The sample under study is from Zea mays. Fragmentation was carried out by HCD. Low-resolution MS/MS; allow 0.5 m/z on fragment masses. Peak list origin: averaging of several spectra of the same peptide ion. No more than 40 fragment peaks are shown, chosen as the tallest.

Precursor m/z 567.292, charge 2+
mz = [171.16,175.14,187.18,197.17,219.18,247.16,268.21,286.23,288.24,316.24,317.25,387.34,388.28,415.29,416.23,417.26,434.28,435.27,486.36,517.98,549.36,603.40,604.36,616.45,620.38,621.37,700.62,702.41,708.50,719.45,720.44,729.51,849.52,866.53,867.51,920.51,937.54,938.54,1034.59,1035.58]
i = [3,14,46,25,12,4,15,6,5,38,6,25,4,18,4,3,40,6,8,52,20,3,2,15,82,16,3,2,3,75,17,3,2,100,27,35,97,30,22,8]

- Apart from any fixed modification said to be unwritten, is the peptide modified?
  No, there is none to report.

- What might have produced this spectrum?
  VPAFVADMQR, 0.99

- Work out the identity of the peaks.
  175.14 y1; 434.28 y3; 549.36 y4; 620.38 y5; 719.45 y6; 866.53 y7; 937.54 y8; 1034.59 y9; 517.98 y9^2; 197.17 b2; 268.21 b3; 415.29 b4; 700.62 b7; 286.23 y2-NH3; 603.40 y5-NH3; 702.41 y6-NH3; 849.52 y7-NH3; 920.51 y8-NH3; 387.34 a4; 486.36 a5; 435.27 y3+i; 621.37 y5+i; 720.44 y6+i; 867.51 y7+i; 938.54 y8+i; 1035.58 y9+i

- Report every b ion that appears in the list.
  b2, b3, b4 and b7.